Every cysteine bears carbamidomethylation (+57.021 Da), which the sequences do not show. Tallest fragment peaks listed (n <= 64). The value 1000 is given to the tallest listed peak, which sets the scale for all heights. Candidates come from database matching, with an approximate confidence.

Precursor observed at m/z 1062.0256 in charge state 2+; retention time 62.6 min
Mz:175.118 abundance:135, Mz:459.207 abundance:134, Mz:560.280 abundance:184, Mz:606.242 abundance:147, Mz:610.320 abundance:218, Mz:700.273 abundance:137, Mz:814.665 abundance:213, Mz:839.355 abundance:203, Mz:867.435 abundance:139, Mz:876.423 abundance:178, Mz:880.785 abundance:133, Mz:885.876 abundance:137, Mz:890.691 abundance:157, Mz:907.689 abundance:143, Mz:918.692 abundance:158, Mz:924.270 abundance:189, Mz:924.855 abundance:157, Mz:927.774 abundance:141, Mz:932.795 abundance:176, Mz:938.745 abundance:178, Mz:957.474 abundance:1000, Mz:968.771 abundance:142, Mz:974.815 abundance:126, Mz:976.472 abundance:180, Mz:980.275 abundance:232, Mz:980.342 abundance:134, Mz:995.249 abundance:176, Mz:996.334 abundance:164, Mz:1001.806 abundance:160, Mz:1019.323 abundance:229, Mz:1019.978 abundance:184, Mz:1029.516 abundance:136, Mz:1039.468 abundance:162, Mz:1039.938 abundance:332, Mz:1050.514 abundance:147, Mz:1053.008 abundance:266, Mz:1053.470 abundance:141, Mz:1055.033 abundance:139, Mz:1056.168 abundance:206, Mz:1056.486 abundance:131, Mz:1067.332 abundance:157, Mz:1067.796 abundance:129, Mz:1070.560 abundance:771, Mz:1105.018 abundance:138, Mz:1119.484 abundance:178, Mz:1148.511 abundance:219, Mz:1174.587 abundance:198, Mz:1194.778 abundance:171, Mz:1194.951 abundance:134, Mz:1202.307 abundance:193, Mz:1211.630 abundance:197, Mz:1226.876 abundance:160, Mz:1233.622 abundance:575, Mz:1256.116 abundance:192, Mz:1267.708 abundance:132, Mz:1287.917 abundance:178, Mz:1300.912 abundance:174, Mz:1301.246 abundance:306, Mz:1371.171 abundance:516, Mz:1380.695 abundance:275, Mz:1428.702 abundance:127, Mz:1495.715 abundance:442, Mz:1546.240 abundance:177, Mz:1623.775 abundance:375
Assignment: GTLVEGADFYLPTAQEQQR (prob. 90%)
Modified residues: none
Chemical formula: C93H143N25O32
Precursor mass error: +1.7 ppm
Bond coverage: 8 of 18
Protein: Cytochrome c1, heme protein (TGME49_246540, A0A125YTU2)
Position in protein: 86-104
Organism: Toxoplasma gondii
Neutral mass: 2122.037 Da
What each peak is: 175.12 [y1+], 560.28 [y4+], 610.32 [b7-H2O+], 957.47 [y8+], 1053.01 [p-H2O++], 1070.56 [y9+], 1233.62 [y10+], 1380.70 [y11+], 1495.72 [y12+], 1623.78 [y14+]

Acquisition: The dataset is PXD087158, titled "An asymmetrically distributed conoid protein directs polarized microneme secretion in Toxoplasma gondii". This one is from Toxoplasma gondii ME49. The sample: extract: streptavidin enrichment of biotinylated proteins, in-gel tryptic digest. Protein cleavage by trypsin.